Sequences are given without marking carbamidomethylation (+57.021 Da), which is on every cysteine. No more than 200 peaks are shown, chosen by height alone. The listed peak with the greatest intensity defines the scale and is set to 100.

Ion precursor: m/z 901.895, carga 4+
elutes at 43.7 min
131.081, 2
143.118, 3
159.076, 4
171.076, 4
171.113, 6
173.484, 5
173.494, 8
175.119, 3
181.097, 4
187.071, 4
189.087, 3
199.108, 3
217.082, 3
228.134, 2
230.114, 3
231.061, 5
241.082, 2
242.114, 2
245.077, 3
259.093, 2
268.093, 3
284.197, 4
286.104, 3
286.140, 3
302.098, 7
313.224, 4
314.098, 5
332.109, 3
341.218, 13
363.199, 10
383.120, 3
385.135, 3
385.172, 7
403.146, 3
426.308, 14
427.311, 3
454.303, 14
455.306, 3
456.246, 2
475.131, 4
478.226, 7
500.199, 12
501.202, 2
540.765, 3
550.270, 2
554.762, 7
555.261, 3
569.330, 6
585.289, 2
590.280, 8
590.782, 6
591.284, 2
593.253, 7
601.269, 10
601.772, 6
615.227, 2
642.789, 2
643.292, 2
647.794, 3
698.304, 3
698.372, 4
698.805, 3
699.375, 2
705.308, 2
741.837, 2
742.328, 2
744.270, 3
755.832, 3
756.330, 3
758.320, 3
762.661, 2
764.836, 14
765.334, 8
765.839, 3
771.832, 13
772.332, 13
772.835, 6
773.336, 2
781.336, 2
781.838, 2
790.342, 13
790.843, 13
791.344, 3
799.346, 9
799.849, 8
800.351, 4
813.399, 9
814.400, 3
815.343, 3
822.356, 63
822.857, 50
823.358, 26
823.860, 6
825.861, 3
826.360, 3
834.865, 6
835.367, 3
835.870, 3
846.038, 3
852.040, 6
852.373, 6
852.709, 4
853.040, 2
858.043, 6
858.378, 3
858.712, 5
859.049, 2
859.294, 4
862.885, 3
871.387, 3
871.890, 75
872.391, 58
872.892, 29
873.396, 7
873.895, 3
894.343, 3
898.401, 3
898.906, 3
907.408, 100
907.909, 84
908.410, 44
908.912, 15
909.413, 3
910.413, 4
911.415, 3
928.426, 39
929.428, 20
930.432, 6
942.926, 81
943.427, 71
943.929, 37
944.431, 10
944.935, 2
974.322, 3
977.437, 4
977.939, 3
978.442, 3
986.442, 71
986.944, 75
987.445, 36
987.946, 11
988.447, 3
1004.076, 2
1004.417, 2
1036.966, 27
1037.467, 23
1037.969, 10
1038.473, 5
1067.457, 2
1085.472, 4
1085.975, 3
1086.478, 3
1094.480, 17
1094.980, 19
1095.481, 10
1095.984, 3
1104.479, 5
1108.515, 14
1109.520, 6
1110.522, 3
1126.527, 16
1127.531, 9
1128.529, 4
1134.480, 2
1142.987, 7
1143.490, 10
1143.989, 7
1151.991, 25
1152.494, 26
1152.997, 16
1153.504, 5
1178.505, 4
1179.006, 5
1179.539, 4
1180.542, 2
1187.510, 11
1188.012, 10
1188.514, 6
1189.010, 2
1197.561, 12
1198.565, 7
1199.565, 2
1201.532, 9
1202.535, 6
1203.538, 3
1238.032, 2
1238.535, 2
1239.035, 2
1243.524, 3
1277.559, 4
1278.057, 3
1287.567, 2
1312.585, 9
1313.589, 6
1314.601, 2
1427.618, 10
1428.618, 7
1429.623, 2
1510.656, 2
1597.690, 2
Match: no confident match
Measured neutral mass: 3603.551 Da

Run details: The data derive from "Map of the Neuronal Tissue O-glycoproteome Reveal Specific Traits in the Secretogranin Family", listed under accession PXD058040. The sample derives from Homo sapiens. Cleavage enzyme: trypsin. MS/MS on Orbitrap Fusion, fragmentation by HCD.